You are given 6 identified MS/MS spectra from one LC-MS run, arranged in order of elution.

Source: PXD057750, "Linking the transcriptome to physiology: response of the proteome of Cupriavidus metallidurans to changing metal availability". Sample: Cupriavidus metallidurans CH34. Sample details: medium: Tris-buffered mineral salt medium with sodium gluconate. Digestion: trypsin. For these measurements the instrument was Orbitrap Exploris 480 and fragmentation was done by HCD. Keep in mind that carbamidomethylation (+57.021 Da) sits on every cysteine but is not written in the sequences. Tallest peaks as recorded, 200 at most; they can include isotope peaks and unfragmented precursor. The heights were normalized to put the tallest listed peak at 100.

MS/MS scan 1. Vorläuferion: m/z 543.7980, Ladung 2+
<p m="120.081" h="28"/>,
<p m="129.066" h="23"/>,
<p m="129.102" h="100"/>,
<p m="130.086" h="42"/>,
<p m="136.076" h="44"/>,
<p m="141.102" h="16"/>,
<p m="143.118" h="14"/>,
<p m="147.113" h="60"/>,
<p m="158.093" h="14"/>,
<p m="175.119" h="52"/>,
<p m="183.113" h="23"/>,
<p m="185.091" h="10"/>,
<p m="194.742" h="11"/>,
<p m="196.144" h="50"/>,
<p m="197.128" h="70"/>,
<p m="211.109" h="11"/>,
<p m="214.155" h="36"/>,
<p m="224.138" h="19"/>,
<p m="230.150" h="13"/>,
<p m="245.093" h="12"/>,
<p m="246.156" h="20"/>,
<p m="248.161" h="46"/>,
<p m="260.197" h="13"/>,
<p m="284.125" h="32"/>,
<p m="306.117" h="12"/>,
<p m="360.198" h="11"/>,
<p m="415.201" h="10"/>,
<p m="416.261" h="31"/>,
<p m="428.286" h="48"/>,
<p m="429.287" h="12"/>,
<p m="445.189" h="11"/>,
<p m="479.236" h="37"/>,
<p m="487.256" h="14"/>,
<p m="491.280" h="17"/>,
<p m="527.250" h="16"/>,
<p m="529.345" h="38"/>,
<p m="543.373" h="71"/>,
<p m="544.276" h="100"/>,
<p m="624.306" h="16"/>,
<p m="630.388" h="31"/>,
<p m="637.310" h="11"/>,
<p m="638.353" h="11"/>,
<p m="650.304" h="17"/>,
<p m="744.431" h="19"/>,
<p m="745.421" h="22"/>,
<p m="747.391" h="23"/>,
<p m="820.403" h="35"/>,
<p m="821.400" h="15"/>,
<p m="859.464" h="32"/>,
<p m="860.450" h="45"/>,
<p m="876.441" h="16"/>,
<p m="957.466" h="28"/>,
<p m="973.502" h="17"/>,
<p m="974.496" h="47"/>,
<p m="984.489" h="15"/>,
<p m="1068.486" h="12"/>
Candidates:
#1 INDNTLAVAR, probability 0.99
Precursor mass error: -1.4 ppm | Cleavages seen: 8 of 9 | Protein: O-acetylhomoserine/O-acetylserine sulfhydrylase (metY, Q1LEF8) | Residues: 298-307 | Species: Cupriavidus metallidurans
Fragment matches: y1-NH3 = 158.09, y1 = 175.12, b2-NH3 = 211.11, y2 = 246.16, y4 = 416.26, y9(2+) = 487.26, y5 = 529.35, y6 = 630.39, y7 = 744.43, y8 = 859.46, y9 = 973.50

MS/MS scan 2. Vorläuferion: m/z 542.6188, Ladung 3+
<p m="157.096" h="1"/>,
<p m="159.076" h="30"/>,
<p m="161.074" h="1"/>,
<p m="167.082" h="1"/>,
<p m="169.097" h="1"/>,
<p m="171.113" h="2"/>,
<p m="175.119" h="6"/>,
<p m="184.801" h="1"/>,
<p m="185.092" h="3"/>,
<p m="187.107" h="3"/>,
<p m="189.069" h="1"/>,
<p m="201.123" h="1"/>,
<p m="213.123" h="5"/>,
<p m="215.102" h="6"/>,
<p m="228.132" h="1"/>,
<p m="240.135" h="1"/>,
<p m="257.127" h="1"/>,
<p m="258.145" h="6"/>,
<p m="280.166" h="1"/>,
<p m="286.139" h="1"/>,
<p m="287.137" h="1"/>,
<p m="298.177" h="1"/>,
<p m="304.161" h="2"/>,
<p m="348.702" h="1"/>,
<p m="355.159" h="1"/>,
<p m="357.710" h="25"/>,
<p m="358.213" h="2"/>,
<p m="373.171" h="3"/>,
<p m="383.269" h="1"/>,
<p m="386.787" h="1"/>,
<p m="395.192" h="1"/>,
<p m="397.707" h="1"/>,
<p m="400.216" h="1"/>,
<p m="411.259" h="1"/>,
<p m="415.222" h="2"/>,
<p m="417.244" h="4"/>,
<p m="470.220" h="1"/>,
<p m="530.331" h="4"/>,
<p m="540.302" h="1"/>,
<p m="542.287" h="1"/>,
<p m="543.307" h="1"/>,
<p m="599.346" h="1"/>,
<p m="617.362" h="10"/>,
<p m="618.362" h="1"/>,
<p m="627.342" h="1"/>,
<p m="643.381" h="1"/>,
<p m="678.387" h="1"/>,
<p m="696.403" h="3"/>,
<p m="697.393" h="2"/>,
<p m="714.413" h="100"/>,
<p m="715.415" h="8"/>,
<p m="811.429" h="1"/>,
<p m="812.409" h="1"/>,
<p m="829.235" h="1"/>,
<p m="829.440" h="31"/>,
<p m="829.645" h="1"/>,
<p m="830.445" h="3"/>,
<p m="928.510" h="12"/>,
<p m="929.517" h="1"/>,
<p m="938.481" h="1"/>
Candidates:
#1 GTQLM[+15.9949]LHEVAGVGAAR, probability 0.90
Precursor mass error: -0.6 ppm | Cleavages seen: 6 of 15 | Protein: Probable cytosol aminopeptidase (pepA, Q1LJJ6) | Residues: 65-80 | Species: Cupriavidus metallidurans
Fragment matches: b2 = 159.08, y1 = 175.12, int. VAG = 228.13, b3 = 287.14, b4 = 400.22, y9(2+) = 415.22, y11(2+) = 540.30, y9-H2O = 811.43, y9-NH3 = 812.41, y9 = 829.44, y9+i = 830.45

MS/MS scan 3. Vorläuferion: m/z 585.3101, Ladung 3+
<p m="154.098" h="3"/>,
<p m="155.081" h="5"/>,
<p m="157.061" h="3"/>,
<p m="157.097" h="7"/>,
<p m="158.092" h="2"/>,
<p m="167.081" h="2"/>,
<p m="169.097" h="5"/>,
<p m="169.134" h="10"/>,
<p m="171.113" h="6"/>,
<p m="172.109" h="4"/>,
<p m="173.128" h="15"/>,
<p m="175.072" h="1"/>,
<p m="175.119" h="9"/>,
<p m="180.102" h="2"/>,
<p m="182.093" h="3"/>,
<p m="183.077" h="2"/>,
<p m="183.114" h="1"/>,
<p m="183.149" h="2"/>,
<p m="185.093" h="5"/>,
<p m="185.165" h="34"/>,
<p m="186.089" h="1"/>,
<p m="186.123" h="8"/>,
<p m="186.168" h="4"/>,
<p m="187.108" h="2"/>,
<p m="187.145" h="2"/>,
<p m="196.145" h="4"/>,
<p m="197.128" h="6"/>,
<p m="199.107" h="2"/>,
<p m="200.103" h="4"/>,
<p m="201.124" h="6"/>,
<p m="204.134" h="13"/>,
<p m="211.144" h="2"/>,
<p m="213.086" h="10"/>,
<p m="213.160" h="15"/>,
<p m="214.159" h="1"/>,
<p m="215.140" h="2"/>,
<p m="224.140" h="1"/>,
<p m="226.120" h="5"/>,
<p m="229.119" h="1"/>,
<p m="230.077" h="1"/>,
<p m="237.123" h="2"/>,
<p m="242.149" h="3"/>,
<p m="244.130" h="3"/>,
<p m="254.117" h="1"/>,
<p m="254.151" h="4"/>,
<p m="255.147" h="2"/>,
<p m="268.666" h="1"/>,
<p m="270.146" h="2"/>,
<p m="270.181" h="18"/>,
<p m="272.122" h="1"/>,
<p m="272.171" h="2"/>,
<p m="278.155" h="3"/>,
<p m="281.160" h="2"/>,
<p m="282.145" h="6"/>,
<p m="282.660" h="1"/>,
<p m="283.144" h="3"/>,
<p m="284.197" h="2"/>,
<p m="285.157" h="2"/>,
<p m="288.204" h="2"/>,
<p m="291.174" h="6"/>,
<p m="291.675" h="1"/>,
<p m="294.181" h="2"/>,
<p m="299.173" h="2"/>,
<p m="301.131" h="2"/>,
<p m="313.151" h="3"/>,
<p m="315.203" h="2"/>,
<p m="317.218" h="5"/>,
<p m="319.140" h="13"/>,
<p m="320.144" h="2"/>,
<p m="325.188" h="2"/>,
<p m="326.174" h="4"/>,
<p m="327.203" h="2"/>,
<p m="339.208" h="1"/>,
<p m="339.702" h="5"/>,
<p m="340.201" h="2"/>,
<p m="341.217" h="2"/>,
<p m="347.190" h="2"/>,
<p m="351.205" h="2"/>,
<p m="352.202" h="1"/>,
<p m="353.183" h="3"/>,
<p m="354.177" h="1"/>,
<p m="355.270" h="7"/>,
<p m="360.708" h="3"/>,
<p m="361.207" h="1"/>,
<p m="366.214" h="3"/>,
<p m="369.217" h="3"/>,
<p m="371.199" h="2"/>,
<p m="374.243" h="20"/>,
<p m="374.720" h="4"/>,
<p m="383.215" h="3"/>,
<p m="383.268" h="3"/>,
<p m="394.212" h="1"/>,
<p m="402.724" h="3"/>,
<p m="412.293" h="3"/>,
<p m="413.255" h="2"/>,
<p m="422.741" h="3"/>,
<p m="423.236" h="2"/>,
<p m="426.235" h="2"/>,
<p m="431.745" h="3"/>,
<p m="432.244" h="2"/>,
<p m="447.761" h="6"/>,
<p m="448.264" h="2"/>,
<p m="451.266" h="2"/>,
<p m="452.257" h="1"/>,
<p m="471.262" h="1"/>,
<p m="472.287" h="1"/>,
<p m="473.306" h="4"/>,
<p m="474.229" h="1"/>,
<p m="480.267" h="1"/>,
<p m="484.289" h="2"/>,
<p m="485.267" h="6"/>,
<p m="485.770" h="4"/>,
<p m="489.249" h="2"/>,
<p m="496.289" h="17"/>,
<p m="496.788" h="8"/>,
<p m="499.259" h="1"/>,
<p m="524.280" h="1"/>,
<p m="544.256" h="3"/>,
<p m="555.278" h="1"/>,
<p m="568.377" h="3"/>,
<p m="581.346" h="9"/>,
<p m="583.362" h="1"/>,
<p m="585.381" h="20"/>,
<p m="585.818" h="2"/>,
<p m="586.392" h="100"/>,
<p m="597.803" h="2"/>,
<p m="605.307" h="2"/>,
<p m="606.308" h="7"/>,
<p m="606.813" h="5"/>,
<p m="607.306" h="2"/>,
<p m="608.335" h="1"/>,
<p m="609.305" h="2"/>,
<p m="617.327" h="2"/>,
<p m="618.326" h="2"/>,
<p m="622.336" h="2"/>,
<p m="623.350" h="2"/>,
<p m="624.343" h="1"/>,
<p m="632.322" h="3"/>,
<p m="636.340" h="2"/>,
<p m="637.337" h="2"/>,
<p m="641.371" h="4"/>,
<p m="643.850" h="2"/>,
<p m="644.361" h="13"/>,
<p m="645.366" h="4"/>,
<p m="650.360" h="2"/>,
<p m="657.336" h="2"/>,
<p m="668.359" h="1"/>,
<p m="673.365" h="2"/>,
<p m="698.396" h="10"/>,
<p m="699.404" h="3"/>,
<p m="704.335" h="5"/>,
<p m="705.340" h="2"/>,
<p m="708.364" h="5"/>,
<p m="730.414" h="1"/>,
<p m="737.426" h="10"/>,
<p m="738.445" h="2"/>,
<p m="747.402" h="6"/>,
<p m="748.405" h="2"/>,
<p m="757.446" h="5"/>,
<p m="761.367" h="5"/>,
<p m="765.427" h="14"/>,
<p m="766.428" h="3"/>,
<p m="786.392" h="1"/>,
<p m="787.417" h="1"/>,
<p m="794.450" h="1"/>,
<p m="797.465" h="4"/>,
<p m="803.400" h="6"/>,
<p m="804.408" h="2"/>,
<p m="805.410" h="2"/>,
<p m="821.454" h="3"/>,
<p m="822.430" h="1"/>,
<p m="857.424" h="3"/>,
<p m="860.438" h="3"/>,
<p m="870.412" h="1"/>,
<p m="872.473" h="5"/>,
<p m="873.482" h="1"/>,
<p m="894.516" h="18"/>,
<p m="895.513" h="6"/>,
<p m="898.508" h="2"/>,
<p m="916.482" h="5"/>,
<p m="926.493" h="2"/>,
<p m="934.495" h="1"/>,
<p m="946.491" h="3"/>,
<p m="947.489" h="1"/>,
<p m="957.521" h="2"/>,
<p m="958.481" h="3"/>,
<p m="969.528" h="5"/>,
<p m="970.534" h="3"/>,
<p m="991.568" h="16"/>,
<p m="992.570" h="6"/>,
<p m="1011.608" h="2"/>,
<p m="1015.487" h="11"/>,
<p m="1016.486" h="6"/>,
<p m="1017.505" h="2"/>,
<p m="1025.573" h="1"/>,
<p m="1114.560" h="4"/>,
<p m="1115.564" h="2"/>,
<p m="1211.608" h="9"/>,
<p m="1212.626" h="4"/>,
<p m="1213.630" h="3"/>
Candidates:
#1 LVGVSSPVGTAELHEMK, probability 0.99
Precursor mass error: +0.3 ppm | Cleavages seen: 11 of 16 | Protein: Copper chaperone PCu(A)C (Rmet_0137, Q1LS53) | Residues: 62-78 | Species: Cupriavidus metallidurans
Fragment matches: a2 = 185.17, a2+i = 186.17, b2 = 213.16, b3 = 270.18, y2 = 278.16, y4 = 544.26, y11-NH3(2+) = 597.80, y11(2+) = 606.31, y11(2+)+i = 606.81, y5 = 657.34, y6 = 786.39, y7 = 857.42, y8 = 958.48, y9 = 1015.49, y9+i = 1016.49, y10 = 1114.56, y10+i = 1115.56, y11 = 1211.61

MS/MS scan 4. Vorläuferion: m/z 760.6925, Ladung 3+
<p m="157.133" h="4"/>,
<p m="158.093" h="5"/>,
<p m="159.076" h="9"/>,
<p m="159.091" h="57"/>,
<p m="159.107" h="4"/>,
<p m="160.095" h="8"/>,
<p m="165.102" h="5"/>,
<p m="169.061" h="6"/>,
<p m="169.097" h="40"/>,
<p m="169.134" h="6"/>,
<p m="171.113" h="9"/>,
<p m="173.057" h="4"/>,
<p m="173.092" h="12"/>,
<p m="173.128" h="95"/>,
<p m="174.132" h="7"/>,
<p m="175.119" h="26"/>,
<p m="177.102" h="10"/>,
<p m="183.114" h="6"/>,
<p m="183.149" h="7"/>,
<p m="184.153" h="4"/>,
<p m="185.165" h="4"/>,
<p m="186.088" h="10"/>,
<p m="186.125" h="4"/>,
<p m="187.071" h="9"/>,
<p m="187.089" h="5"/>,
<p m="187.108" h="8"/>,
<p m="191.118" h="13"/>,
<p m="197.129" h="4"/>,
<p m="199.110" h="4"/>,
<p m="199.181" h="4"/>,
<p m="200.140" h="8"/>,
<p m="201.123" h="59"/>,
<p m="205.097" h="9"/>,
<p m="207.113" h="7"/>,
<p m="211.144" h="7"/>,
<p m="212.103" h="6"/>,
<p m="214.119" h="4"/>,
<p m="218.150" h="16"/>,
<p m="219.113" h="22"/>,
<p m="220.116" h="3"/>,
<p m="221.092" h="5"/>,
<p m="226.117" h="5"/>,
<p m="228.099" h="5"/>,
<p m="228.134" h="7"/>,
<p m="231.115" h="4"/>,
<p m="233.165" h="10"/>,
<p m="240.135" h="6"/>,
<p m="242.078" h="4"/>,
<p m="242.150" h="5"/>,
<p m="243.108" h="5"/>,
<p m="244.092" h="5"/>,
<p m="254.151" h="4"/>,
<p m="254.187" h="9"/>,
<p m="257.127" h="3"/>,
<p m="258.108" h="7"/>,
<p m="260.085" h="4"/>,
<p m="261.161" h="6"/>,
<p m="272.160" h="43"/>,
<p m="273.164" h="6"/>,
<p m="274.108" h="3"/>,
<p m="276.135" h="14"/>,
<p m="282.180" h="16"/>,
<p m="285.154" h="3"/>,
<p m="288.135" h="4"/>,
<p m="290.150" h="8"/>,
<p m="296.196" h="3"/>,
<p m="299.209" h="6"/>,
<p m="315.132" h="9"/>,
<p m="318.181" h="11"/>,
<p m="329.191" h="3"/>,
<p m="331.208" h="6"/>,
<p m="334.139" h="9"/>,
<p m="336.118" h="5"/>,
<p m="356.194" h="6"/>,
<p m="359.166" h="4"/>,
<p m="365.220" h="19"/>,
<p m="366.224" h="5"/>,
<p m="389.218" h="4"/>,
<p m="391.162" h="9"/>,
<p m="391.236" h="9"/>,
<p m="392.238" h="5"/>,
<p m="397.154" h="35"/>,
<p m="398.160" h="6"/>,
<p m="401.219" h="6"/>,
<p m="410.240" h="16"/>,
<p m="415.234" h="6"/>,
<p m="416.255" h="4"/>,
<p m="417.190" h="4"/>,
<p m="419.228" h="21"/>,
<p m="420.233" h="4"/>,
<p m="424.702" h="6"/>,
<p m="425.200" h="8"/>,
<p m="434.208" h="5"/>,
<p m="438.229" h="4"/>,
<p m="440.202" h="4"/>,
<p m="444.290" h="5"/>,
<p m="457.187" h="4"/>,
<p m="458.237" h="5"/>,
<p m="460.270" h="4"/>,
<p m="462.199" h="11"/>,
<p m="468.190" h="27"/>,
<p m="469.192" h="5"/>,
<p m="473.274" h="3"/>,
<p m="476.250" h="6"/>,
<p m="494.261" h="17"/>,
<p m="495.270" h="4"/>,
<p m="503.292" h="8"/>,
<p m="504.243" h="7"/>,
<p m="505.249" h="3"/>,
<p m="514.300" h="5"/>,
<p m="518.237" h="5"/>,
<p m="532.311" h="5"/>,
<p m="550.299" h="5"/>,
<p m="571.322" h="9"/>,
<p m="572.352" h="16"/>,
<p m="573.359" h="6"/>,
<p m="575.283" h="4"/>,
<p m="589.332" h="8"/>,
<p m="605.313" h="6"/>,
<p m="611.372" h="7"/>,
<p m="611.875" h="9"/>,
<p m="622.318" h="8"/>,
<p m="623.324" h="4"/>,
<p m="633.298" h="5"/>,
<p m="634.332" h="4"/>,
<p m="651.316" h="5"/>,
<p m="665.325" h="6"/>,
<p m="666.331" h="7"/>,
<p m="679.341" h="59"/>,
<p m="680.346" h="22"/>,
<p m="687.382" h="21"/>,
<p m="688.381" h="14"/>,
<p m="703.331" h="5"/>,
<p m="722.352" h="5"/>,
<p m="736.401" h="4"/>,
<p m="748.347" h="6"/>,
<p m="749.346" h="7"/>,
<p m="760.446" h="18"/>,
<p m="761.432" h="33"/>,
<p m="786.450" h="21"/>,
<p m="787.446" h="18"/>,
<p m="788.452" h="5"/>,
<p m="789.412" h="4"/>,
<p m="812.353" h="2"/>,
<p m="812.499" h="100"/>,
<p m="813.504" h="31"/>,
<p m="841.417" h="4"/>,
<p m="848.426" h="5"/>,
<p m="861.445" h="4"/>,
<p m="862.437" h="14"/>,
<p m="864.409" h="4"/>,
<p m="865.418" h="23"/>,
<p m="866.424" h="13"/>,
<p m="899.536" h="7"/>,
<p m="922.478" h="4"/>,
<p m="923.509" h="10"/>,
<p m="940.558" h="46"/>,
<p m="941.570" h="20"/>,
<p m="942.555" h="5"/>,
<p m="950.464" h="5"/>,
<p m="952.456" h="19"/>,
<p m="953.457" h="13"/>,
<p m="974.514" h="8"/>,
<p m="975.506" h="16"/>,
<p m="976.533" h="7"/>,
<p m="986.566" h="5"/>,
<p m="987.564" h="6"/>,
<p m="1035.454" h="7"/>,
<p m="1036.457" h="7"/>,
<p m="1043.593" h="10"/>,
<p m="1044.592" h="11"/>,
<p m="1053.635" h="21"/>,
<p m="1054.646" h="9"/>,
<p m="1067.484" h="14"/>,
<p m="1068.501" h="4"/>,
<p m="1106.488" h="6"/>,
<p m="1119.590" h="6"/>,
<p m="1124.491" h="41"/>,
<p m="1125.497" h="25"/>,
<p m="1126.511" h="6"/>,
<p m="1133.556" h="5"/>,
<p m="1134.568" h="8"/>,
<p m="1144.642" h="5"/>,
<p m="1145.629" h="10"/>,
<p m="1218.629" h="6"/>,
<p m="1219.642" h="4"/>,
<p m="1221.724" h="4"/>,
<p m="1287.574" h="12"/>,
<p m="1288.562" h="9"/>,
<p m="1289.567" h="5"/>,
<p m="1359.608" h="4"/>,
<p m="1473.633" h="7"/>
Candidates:
#1 TVAFIGFADAYGDSWGQEFAK, probability 0.99
Precursor mass error: +1.0 ppm | Cleavages seen: 18 of 20 | Protein: ABC-type transporter, periplasmic component (Rmet_3513, Q1LHJ1) | Residues: 158-178 | Species: Cupriavidus metallidurans
Fragment matches: imm W = 159.09, imm W+i = 160.10, a2 = 173.13, a2+i = 174.13, y3(2+) = 183.11, y2-H2O = 200.14, b2 = 201.12, y2 = 218.15, int. GDS-H2O = 242.08, b3-H2O = 254.15, int. ADA = 258.11, int. GDS = 260.09, b3 = 272.16, b3+i = 273.16, int. GFA = 276.14, int. GQE = 315.13, int. VAF = 318.18, int. FAD = 334.14, int. YGD = 336.12, y3 = 365.22, y3+i = 366.22, int. AFIG = 389.22, int. GFAD = 391.16, a4 = 391.24, a4+i = 392.24, b4-H2O = 401.22, b4 = 419.23, b4+i = 420.23, y7-NH3(2+) = 424.70, int. GQEF = 462.20, y4-H2O = 476.25, y4 = 494.26, b5-H2O = 514.30, b5 = 532.31, b6-H2O = 571.32, b6 = 589.33, y5 = 622.32, y5+i = 623.32, y6 = 679.34, y6+i = 680.35, b7 = 736.40, y7 = 865.42, y7+i = 866.42, b9 = 922.48, y8 = 952.46, y8+i = 953.46, b10-H2O = 975.51, y9 = 1067.48, y10-H2O = 1106.49, y10 = 1124.49, y10+i = 1125.50, y11 = 1287.57, y13 = 1473.63

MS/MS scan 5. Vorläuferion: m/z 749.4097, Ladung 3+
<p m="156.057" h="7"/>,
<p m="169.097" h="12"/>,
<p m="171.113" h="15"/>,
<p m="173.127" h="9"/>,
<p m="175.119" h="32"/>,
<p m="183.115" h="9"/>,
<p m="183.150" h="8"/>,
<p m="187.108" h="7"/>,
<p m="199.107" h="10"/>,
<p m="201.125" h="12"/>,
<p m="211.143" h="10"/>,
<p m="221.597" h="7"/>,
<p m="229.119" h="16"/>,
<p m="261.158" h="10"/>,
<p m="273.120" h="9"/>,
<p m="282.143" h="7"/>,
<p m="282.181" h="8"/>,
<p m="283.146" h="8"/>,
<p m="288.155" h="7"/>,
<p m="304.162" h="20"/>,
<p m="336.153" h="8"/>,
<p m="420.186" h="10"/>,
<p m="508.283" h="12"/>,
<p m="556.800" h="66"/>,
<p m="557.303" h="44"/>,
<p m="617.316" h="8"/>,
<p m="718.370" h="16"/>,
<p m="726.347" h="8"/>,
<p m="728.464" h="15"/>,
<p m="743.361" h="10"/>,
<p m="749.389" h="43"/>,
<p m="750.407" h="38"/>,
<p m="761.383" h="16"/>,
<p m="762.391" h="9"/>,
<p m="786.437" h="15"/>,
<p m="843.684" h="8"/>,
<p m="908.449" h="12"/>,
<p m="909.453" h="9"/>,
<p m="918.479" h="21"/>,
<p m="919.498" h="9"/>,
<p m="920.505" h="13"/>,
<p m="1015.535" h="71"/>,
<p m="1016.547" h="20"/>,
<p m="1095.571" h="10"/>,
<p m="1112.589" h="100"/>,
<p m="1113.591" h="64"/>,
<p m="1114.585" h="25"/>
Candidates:
#1 FSNAVEIFILPPSLTALEER, probability 0.99
Precursor mass error: +3.5 ppm | Cleavages seen: 10 of 19 | Protein: Guanylate kinase (gmk, Q1LQ34) | Residues: 124-143 | Species: Cupriavidus metallidurans
Fragment matches: int. AV = 171.11, int. SL-CO = 173.13, y1 = 175.12, int. LP-CO = 183.15, int. SL = 201.13, int. LP = 211.14, int. VE = 229.12, int. IF = 261.16, int. SNA = 273.12, int. PPS = 282.14, y2 = 304.16, b4 = 420.19, y10(2+) = 556.80, y10(2+)+i = 557.30, y5 = 617.32, y6 = 718.37, b7-H2O = 743.36, b7 = 761.38, b7+i = 762.39, b8 = 908.45, b8+i = 909.45, y8 = 918.48, y9 = 1015.54, y9+i = 1016.55, y10-NH3 = 1095.57, y10 = 1112.59, y10+i = 1113.59, y10+2i = 1114.59

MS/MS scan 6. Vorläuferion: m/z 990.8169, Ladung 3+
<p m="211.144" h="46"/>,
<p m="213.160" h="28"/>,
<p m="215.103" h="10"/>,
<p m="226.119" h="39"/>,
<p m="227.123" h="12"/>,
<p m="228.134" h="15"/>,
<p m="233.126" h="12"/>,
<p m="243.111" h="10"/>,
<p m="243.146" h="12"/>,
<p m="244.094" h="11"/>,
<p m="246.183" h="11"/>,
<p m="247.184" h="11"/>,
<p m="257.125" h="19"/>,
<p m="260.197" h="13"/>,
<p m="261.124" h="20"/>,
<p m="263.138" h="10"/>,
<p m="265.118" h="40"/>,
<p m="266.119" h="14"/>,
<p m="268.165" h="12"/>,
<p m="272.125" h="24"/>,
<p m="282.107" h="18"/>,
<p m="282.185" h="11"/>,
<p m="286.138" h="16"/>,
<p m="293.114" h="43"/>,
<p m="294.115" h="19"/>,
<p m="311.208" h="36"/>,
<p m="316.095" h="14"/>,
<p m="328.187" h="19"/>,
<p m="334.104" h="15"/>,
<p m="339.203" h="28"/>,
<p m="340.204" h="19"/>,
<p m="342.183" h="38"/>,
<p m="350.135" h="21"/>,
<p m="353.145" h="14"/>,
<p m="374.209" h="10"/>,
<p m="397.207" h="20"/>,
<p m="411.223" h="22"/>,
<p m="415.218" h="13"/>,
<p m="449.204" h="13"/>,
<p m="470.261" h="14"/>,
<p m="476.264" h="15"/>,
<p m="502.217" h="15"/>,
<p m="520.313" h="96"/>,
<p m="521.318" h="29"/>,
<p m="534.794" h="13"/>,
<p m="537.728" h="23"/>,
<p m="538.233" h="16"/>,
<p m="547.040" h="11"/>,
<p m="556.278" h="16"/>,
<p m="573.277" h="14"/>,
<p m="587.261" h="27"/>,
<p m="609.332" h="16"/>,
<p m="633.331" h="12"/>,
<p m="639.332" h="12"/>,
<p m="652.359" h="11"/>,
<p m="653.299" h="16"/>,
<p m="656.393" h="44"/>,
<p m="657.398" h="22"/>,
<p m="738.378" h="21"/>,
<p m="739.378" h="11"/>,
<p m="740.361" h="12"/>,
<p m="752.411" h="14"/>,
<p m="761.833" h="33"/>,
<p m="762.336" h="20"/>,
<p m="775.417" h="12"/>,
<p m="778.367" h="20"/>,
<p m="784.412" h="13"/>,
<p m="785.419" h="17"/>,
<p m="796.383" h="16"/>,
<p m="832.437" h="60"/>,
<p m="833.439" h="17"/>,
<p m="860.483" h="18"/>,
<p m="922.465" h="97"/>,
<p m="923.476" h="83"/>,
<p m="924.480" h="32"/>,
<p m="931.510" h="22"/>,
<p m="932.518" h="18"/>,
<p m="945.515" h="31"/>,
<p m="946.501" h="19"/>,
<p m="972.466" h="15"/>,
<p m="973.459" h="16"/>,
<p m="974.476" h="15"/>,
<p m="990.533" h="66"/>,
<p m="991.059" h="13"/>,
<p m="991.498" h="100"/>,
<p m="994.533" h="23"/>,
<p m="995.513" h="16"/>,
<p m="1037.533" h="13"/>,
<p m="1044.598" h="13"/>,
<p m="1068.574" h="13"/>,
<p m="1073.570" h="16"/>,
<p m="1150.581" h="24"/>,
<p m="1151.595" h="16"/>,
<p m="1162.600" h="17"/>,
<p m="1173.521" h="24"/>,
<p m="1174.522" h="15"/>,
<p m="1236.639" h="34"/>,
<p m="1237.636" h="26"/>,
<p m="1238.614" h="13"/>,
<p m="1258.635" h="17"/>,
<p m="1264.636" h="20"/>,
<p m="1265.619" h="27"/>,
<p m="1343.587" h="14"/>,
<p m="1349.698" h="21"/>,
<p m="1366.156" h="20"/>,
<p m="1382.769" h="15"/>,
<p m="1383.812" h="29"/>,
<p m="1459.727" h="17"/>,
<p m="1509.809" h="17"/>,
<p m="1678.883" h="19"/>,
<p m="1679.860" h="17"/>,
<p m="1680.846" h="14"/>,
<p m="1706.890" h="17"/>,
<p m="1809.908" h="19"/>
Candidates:
#1 TEM[+15.9949]QRDPEAVYADVLYQIGALDAMVR, probability 0.90
Precursor mass error: +0.9 ppm | Cleavages seen: 11 of 25 | Protein: 5-oxoprolinase subunit A (pxpA, Q1LSC6) | Residues: 69-94 | Species: Cupriavidus metallidurans
Fragment matches: a3 = 350.14, y4 = 476.26, b8(2+) = 502.22, b9(2+) = 537.73, b9(2+)+i = 538.23, y5-H2O = 573.28, b10(2+) = 587.26, b13(2+) = 761.83, b13(2+)+i = 762.34, y7 = 775.42, y8 = 832.44, y8+i = 833.44, y9 = 945.52, y10 = 1073.57, b10 = 1173.52, b10+i = 1174.52, y11 = 1236.64, y11+i = 1237.64, y12 = 1349.70